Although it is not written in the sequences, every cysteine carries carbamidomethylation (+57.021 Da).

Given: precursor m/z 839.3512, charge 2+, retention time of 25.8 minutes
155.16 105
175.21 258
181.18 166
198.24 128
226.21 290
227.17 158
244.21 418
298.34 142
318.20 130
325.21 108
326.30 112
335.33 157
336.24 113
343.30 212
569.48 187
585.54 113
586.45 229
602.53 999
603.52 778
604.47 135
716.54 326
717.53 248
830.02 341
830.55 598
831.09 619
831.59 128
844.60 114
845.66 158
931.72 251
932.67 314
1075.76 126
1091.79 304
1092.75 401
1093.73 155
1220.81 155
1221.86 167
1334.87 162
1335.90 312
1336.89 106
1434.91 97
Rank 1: QDVNECSQN[Deamidated]PGLCR
How sure: 60%
Runners-up: QDVNECSQ[Deamidated]NPGLCR (confidence 30%)
The fragments leave the site open.
Source protein: Neurogenic locus notch homolog protein 1 (Notch1, Q01705); Residues: 177-190; Taxon: Mus musculus
Explained peaks for the first candidate: 175.21 y1, 226.21 b2-18, 244.21 b2, 318.20 y2-17, 325.21 b3-18, 326.30 b3-17, 335.33 y2, 343.30 b3, 569.48 b5-17, 585.54 y5-17, 586.45 b5, 602.53 y5, 830.55 p-18^2, 845.66 y7, 932.67 y8, 1075.76 y9-17, 1092.75 y9, 1093.73 y9 iso1, 1221.86 y10, 1335.90 y11, 1336.89 y11 iso1, 1434.91 y12

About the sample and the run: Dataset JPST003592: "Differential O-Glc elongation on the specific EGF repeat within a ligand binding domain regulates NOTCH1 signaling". Organisms in this study: Homo sapiens and Mus musculus. The protease here was trypsin. Acquisition details: instrument Orbitrap Fusion, fragmentation HCD. MS2 resolution: low (0.5 m/z tolerance).